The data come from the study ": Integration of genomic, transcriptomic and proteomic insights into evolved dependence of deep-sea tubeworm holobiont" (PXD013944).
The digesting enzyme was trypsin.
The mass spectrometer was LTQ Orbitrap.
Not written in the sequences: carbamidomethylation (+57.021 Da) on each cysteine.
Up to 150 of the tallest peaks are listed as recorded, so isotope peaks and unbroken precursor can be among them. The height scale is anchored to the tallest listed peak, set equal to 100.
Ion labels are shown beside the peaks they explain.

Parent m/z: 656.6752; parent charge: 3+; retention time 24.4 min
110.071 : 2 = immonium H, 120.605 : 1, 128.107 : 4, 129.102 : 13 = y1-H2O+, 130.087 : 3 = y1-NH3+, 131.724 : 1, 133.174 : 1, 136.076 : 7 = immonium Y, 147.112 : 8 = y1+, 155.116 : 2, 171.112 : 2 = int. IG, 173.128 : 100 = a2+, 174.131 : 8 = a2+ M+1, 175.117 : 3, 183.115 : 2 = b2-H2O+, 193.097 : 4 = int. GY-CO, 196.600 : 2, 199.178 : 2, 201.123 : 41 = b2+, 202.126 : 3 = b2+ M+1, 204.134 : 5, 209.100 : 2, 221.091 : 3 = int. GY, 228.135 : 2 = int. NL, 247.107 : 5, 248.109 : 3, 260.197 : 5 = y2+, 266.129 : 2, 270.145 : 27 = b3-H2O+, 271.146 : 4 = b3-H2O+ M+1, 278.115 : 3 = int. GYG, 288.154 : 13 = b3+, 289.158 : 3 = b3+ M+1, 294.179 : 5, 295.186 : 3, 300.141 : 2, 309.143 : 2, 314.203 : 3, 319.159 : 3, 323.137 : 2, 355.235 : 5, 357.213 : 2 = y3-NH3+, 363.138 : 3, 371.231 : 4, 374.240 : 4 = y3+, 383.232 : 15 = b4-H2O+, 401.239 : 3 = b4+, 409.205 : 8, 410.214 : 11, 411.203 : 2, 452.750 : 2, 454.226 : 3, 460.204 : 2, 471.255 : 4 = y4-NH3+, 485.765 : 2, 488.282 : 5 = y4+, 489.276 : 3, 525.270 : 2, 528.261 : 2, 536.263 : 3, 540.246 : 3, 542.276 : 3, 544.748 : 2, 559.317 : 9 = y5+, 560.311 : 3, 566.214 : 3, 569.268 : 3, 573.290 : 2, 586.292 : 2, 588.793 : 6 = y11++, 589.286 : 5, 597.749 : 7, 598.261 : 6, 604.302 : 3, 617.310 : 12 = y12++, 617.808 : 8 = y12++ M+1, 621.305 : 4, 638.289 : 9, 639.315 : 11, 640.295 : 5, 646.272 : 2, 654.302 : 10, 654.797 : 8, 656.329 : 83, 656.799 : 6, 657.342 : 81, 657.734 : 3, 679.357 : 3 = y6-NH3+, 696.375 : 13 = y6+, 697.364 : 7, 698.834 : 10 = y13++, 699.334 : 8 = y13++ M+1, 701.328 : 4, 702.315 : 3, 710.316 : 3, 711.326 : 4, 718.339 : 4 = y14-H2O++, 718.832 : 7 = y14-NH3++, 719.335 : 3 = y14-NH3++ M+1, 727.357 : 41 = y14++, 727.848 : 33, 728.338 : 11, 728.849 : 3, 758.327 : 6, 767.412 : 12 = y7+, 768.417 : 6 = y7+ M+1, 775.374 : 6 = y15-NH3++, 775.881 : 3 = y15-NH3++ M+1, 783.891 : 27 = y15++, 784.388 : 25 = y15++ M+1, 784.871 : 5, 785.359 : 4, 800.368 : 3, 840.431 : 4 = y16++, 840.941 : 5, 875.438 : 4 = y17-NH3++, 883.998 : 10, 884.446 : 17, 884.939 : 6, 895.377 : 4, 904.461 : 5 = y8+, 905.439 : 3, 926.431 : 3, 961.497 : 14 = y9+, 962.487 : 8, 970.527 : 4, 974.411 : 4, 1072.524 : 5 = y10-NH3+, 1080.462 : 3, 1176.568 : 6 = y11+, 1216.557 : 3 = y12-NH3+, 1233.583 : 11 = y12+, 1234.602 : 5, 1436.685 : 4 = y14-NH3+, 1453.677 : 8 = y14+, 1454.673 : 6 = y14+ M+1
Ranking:
1. TVSIIGYGSQGHAHANNLK via the M+1 peak | almost certain
Modified residues: none
Formula: C85H135N27O27
Calculated monoisotopic mass: 1966.0021 Da
Matched intensity: 52%
Bond coverage: 16 of 18
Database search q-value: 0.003
Neutral mass: 1967.004 Da (M+1 peak)
Residues the ladder does not order: T1-V2, S9-Q10